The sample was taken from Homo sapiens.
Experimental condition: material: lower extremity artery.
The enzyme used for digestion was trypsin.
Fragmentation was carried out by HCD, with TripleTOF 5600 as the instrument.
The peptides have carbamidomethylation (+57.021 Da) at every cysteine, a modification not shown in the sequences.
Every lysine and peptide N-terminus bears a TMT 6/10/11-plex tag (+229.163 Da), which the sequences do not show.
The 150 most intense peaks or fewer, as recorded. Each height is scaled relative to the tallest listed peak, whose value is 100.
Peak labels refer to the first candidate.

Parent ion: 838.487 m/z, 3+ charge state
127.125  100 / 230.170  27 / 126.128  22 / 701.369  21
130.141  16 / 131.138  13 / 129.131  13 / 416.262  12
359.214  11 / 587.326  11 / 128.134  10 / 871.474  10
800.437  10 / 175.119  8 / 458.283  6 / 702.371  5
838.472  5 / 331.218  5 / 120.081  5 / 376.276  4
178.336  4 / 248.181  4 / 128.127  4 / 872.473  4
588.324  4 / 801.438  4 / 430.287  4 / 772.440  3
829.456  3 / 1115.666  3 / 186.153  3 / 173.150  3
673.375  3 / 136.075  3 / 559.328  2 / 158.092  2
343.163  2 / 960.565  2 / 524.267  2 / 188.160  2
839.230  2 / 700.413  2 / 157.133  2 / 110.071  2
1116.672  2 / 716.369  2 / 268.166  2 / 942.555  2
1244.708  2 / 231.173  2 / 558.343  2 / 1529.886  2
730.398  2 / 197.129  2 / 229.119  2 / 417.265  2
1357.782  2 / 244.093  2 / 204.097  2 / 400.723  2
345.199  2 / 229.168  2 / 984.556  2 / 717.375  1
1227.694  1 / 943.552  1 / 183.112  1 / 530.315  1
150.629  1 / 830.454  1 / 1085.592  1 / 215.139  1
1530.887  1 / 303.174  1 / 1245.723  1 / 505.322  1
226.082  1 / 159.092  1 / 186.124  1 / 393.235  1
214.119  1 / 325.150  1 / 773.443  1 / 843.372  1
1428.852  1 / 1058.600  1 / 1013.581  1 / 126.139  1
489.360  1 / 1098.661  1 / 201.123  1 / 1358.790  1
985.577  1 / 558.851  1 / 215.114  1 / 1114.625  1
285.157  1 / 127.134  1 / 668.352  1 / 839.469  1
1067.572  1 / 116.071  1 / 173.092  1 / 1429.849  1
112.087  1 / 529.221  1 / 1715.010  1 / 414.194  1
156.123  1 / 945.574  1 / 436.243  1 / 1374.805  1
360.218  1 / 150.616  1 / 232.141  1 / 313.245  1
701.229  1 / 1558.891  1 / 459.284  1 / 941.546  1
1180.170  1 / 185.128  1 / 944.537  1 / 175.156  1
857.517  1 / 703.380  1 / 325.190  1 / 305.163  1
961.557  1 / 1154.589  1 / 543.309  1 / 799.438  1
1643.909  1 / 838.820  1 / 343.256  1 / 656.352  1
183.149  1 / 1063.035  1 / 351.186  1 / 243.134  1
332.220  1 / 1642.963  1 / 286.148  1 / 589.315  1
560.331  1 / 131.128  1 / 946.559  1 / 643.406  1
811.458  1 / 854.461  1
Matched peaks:
| m/z | ion |
|---|---|
| 112.087 | imm(R-NH3) |
| 126.128 | tag reporter |
| 127.125 | tag reporter |
| 127.134 | tag reporter |
| 128.127 | tag reporter |
| 128.134 | tag reporter |
| 129.131 | tag reporter |
| 130.141 | tag reporter |
| 131.138 | tag reporter |
| 157.133 | internal AI-CO |
| 158.092 | y1-NH3+ |
| 173.092 | internal TA |
| 175.119 | y1+ |
| 185.128 | internal AI |
| 186.124 | internal NV-CO |
| 197.129 | internal IT-H2O |
| 201.123 | internal VE-CO |
| 214.119 | internal NV |
| 215.114 | y2-NH3+ |
| 215.139 | internal IT |
| 226.082 | internal EN-H2O |
| 229.119 | internal VE |
| 230.170 | intact tag |
| 231.173 | intact tag 13C |
| 232.141 | y2+ |
| 243.134 | internal LE |
| 244.093 | internal EN |
| 285.157 | internal NVA |
| 286.148 | y3-NH3+ |
| 303.174 | y3+ |
| 325.150 | internal VEN-H2O |
| 331.218 | a1+ |
| 332.220 | a1+ 13C |
| 343.163 | internal VEN |
| 359.214 | b1+ |
| 360.218 | b1+ 13C |
| 416.262 | y4+ |
| 417.265 | y4+ 13C |
| 430.287 | a2+ |
| 458.283 | b2+ |
| 459.284 | b2+ 13C |
| 530.315 | internal KGD |
| 558.343 | y9++ |
| 559.328 | a3+ |
| 560.331 | a3+ 13C |
| 587.326 | b3+ |
| 588.324 | b3+ 13C |
| 673.375 | a4+ |
| 701.369 | b4+ |
| 702.371 | b4+ 13C |
| 703.380 | b4+ 13C2 |
| 772.440 | a5+ |
| 773.443 | a5+ 13C |
| 800.437 | b5+ |
| 801.438 | b5+ 13C |
| 857.517 | y15++ |
| 871.474 | b6+ |
| 872.473 | b6+ 13C |
| 945.574 | y7+ |
| 984.556 | b7+ |
| 1085.592 | b8+ |
| 1098.661 | y9-NH3+ |
| 1115.666 | y9+ |
| 1116.672 | y9+ 13C |
| 1227.694 | y10-NH3+ |
| 1244.708 | y10+ |
| 1428.852 | y12+ |
| 1429.849 | y12+ 13C |
| 1529.886 | y13+ |
| 1530.887 | y13+ 13C |
| 1642.963 | y14+ |
Candidate peptides:
- EVENVAITALEGLKGDLAGR | 0.99
Modifications: only the fixed ones
Share of listed intensity explained: 77%
Backbone bonds with an ion: 15 of 19
Protein: Creatine kinase S-type, mitochondrial (CKMT2, P17540)
Protein positions: 187-206
Stretches of unproven order: A9-L10, G12-L13, K14-D16